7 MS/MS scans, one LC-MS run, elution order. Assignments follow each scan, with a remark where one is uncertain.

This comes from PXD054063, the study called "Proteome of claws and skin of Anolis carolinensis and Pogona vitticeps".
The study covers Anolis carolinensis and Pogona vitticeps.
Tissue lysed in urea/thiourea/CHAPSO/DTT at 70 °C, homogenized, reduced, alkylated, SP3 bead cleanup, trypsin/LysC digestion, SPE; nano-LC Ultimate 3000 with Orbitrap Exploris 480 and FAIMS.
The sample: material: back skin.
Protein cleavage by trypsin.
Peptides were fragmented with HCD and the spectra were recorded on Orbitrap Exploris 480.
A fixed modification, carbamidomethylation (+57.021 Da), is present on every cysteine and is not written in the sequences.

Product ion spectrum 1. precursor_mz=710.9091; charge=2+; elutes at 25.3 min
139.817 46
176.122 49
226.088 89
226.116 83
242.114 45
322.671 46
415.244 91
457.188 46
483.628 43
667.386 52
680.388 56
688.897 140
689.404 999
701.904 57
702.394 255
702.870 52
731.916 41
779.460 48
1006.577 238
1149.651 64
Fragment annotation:
1006.577 y10
667.386 y12^2+ +K[Carbamyl]R
415.244 b3 +SK[Carbamyl]R
680.388 b6 +PAP
779.460 b7 +V
1149.651 b11
242.114 b2-NH3
701.904 parent-H2O^2+
702.394 parent-NH3^2+
Leading candidate: SK[Carbamyl]RPAPVPTATPR (very low, 35%)
Observed mass: 1419.804 Da

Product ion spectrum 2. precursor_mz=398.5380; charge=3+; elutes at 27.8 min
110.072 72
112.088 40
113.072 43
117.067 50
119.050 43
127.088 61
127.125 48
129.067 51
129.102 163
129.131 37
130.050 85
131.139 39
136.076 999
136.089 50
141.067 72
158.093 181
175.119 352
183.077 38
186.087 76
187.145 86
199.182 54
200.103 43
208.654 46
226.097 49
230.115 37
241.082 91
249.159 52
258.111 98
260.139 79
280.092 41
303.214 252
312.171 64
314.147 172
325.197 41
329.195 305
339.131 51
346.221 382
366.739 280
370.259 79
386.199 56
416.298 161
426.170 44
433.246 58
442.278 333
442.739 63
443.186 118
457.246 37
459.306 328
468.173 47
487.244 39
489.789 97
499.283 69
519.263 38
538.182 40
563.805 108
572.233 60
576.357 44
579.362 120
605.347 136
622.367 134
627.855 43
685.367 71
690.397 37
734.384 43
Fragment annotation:
175.119 y1 +R
346.221 y2 +K[Carbamyl]
459.306 y3 +I
622.367 y4 +Y
186.087 b2 +NA
314.147 b3 +Q
443.186 b4 +E
572.233 b5 +E
329.195 y2-NH3
442.278 y3-NH3
605.347 y4-NH3
734.384 y5-NH3
158.093 a2
200.103 int. AQ
230.115 int. QE-CO
258.111 int. QE
112.088 imm R-NH3
136.076 imm Y
Leading candidate: NAQEEYIK[Carbamyl]R (high, 90%)
PTMs: carbamylation on K8; Chemical formula: C50H80N16O18; Cleavages seen: 7 of 8; Observed mass: 1192.592 Da

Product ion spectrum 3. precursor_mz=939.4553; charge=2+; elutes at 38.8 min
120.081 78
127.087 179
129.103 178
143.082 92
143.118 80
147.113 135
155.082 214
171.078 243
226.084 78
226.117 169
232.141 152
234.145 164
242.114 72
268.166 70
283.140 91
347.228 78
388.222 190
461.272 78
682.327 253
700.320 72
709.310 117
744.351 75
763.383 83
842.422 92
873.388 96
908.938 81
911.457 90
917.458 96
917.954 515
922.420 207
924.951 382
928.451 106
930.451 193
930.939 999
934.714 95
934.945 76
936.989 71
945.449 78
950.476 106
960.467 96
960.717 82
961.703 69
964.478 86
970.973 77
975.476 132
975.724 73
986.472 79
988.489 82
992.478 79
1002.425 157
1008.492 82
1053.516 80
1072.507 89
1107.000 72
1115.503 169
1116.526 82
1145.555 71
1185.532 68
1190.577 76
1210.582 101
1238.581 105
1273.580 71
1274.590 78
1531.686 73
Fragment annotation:
147.113 y1 +K
234.145 y2 +S
347.228 y3 +L
461.272 y4 +N
763.383 y7 +SNT
1002.425 b8
1115.503 b9 +L
709.310 b12^2+ +SNT
1531.686 b13 +N
129.103 y1-H2O
988.489 y9-NH3
700.320 b12-H2O^2+
930.451 parent-H2O^2+
930.939 parent-NH3^2+
Leading candidate: [Carbamyl]-RQSEEAEELSNTNLSK (very low, 30%)
Observed mass: 1876.896 Da

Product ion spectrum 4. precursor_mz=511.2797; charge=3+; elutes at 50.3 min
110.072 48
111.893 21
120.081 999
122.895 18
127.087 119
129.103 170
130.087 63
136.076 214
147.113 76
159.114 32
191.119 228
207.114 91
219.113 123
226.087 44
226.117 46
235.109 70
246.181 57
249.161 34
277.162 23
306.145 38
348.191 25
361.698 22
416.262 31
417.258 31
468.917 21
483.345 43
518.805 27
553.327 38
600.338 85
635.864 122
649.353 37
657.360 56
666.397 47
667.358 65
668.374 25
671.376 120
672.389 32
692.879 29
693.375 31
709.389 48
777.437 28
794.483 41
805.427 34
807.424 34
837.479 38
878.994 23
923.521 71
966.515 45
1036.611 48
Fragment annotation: none
Leading candidate: unassigned
Observed mass: 1530.817 Da

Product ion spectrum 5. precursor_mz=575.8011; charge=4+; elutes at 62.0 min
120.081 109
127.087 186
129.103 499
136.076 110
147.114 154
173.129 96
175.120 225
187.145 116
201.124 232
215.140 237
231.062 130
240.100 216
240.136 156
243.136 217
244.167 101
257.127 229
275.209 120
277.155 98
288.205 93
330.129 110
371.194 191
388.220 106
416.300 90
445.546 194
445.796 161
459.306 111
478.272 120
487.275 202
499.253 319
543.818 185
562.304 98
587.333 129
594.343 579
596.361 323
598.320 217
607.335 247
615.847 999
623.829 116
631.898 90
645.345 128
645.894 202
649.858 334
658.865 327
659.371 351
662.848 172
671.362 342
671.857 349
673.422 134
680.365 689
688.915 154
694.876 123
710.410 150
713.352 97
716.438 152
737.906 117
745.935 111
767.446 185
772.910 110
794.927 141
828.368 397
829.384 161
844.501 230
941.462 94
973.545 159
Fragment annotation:
175.120 y1 +R
288.205 y2 +I
459.306 y3 +K[Carbamyl]
716.438 y5 +EK
844.501 y6 +Q
973.545 y7 +E
487.275 y7^2+
543.818 y8^2+ +L
587.333 y9^2+ +S
615.847 y10^2+ +G
680.365 y11^2+ +E
243.136 b2 +LE
371.194 b3 +Q
499.253 b4 +Q
598.320 b5 +V
713.352 b6 +D
828.368 b7 +D
941.462 b8 +L
478.272 y7-H2O^2+
607.335 y10-NH3^2+
671.362 y11-H2O^2+
671.857 y11-NH3^2+
215.140 a2
173.129 int. SL-CO
201.124 int. SL
231.062 int. DD
257.127 int. QQ
330.129 int. VDD
Leading candidate: LEQQVDDLEGSLEQEKK[Carbamyl]IR (very low, 30%); else LEQQVDDLEGSLEQEKK[Carbamyl]LR (very low, 30%); else LEQQVDDLEGSLEQEK[Carbamyl]KIR (very low, 30%)
Observed mass: 2299.175 Da

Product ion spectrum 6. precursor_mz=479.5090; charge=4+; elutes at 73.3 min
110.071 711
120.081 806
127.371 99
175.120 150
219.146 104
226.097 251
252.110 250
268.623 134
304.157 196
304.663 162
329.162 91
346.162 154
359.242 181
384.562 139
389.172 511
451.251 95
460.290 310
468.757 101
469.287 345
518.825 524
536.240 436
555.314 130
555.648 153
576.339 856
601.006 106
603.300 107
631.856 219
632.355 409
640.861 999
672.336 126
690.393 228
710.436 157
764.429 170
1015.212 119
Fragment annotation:
175.120 y1 +R
359.242 y3 +LA
460.290 y4 +T
710.436 y6 +HL
469.287 y8^2+ +AR
518.825 y9^2+ +V
576.339 y10^2+ +D
384.562 y10^3+
640.861 y11^2+ +E
690.393 y12^2+ +V
555.314 y14^3+ +HF
252.110 b2 +[Carbamyl]-AH
389.172 b3 +H
536.240 b4 +F
268.623 b4^2+
603.300 b10^2+
631.856 y11-H2O^2+
632.355 y11-NH3^2+
110.071 imm H
120.081 imm F
555.648 y14^3+ isotope
Leading candidate: [Carbamyl]-AHHFVEDVARHLTLAR (high, 90%)
PTMs: carbamylation on the N-terminus; Chemical formula: C84H131N29O23; Cleavages seen: 11 of 15; Observed mass: 1914.007 Da

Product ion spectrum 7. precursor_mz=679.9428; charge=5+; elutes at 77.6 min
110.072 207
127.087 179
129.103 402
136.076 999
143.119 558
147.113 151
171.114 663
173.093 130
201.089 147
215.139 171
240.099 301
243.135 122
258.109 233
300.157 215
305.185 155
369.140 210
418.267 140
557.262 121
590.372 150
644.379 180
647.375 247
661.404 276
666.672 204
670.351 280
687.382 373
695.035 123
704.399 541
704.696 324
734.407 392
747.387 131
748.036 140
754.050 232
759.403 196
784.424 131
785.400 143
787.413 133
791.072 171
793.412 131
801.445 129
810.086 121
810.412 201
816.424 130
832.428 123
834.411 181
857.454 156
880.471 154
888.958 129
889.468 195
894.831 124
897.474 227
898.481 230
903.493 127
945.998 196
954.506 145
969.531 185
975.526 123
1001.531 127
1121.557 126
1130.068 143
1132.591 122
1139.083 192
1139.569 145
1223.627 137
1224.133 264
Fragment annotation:
147.113 y1 +K
305.185 y3 +TG
418.267 y4 +L
647.375 y6 +TQ
734.407 y7 +S
897.474 y8 +Y
243.135 b2 +IE
300.157 b3 +G
785.400 b7
898.481 b8 +L
969.531 b9 +A
1132.591 b10 +Y
666.672 b17^3+
1121.557 b19^2+ +LM
748.036 b19^3+
129.103 y1-H2O
880.471 b8-H2O
793.412 b14-NH3^2+
215.139 a2
110.072 imm H
136.076 imm Y
Leading candidate: IEGLKEDLAYLNKN[Deamidated]HEELMQEYSTQLTGK (low, 45%); else IEGLKEDLAYLN[Deamidated]KNHEELMQEYSTQLTGK (low, 40%)
These differ only in where the modification sits.
Protein's organism: Pogona vitticeps; Observed mass: 3394.678 Da